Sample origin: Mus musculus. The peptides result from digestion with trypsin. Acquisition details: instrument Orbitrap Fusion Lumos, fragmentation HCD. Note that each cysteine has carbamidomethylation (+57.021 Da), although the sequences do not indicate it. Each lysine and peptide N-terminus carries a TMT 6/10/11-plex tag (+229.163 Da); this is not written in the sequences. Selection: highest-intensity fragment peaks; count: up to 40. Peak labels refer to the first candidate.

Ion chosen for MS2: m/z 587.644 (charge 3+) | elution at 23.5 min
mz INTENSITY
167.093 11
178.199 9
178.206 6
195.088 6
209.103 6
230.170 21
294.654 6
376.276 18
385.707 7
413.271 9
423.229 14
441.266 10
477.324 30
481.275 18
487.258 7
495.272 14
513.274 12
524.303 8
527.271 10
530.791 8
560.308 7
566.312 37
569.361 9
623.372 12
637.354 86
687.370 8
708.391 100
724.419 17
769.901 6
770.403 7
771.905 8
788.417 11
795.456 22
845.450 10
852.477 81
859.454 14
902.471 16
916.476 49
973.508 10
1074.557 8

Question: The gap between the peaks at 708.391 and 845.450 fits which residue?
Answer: They sit 137.059 apart, and that matches histidine (H) (residue mass 137.059).

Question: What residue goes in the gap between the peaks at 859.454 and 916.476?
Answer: The gap equals 57.022 and corresponds to glycine (G), which has a residue mass of 57.021.

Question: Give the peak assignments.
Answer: 376.28 is y1+ +K, 477.32 is y2+ +T, 637.35 is y3+ +C, 708.39 is y4+ +A, 845.45 is y5+ +H, 423.23 is y5++, 902.47 is y6+ +G, 973.51 is y7+ +A, 487.26 is y7++, 1074.56 is y8+ +T, 441.27 is b2+ +PN, 687.37 is b4+ +M(ox)V, 788.42 is b5+ +T, 859.45 is b6+ +A, 916.48 is b7+ +G, 527.27 is b8++ +H, 524.30 is b3-CH4SO+, 623.37 is b4-CH4SO+, 724.42 is b5-CH4SO+, 770.40 is b5-H2O+, 795.46 is b6-CH4SO+, 852.48 is b7-CH4SO+, 413.27 is a2+, 560.31 is a3+, 566.31 is parent-CH4SO+++, 167.09 is int GH-CO, 195.09 is int GH, 209.10 is int HA, 230.17 is whole tag

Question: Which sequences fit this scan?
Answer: PNM(ox)VTAGHACTK 0.99

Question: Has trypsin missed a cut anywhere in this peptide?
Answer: Zero.

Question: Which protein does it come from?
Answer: Fructose-bisphosphate aldolase B (Aldob, Q91Y97), residues 231 to 242.

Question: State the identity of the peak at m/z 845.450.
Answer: For m/z 845.450, the assignment is y5+: the last 5 residues (HACTK), charge 1+.